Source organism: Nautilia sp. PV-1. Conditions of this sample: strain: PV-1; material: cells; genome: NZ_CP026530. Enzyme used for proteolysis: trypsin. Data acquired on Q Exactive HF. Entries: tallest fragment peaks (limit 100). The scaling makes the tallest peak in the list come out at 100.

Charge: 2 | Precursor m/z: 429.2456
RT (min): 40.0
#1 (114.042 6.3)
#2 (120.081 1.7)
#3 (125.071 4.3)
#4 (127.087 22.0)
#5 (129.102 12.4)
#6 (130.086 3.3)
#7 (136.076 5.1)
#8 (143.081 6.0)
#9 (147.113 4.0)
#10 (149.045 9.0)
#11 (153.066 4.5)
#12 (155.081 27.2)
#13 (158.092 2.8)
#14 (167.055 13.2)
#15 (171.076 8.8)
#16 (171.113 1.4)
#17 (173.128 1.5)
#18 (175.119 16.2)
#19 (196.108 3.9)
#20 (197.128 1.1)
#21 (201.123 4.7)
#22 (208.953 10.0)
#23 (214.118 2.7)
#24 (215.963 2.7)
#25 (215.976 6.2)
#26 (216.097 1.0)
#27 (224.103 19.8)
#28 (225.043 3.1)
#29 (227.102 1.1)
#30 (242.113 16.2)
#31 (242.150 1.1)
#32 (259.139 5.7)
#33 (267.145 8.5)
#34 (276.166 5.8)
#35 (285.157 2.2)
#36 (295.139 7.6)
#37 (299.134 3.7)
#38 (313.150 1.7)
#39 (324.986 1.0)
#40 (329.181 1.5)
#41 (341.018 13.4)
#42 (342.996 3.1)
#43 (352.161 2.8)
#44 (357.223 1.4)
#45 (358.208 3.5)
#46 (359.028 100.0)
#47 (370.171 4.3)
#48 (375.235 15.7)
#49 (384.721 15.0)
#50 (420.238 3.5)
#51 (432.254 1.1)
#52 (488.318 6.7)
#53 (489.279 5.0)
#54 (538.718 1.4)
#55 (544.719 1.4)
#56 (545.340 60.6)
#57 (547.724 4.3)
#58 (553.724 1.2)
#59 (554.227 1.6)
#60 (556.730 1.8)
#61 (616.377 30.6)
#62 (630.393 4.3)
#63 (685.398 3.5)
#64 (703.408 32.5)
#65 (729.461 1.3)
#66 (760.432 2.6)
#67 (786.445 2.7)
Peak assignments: 175.119: y1 +R, 276.166: y2 +T, 375.235: y3 +V, 488.318: y4 +L, 545.340: y5 +G, 616.377: y6 +A, 703.408: y7 +S, 760.432: y8 +G, 155.081: b2 +(+26.02)-AG, 242.113: b3 +S, 313.150: b4 +A, 370.171: b5 +G, 158.092: y1-NH3, 259.139: y2-NH3, 357.223: y3-H2O, 358.208: y3-NH3, 685.398: y7-H2O, 224.103: b3-H2O, 295.139: b4-H2O, 352.161: b5-H2O, 127.087: a2, 214.118: a3, 285.157: a4, 420.238: precursor-H2O 2+, 171.113: int(GL), 173.128: int(VT-CO), 201.123: int(VT), 216.097: int(GSA), 242.150: int(AGL), 329.181: int(SAGL)
Peptide matches:
#1 (+26.02)-AGSAGLVTR, probability 0.90
Modified residues: an acetaldehyde adduct on the N-terminus | Error: -0.0 ppm | Bonds covered: 8 of 8 | Neutral mass: 856.477 Da | Residues the ladder does not order: none